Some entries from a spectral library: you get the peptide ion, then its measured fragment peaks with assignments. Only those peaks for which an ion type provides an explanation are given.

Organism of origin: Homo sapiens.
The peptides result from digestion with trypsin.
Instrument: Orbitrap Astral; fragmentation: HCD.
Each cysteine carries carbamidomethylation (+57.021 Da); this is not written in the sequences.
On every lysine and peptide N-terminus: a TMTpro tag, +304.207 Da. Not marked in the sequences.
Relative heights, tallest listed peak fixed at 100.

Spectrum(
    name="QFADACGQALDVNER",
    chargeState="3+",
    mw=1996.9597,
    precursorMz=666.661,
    peakList=[(120.081, 16, "imm F"), (175.119, 34, "y1"), (258.108, 19, "int ADA"), (405.283, 35, "a1"), (433.271, 20, "b1"), (517.273, 46, "y4"), (552.343, 31, "a2"), (580.341, 61, "b2"), (632.297, 43, "y5"), (745.384, 35, "y6"), (766.405, 74, "b4"), (799.397, 25, "y7-17"), (816.420, 75, "y7"), (837.440, 100, "b5"), (927.456, 29, "y8-17"), (944.481, 24, "y8"), (1001.506, 34, "y9"), (1002.509, 42, "y9 iso1")]
)
Conf.: 0.99